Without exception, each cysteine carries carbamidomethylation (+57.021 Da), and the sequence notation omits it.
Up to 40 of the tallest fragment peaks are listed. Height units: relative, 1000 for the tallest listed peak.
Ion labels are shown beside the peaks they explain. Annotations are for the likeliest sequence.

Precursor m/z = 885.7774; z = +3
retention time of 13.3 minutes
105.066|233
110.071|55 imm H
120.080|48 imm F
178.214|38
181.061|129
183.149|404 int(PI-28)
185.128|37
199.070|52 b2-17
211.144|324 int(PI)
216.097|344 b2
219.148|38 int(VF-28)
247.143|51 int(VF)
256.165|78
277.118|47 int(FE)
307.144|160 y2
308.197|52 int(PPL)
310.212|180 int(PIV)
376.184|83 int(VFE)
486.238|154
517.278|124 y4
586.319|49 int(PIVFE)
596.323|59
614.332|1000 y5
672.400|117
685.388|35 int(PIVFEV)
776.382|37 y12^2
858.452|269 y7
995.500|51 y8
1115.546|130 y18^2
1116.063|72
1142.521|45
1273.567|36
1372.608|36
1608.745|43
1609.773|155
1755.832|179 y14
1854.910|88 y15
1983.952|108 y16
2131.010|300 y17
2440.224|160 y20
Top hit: SQPIVFEVFGHYQQHPFPPLCK
Confidence: toss-up
Other candidates: SQPLVFEVFGHYQQHPFPPLCK, long shot

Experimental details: The sample: material: cells. The enzyme used for digestion was trypsin. The instrument in this experiment was Orbitrap Fusion Lumos.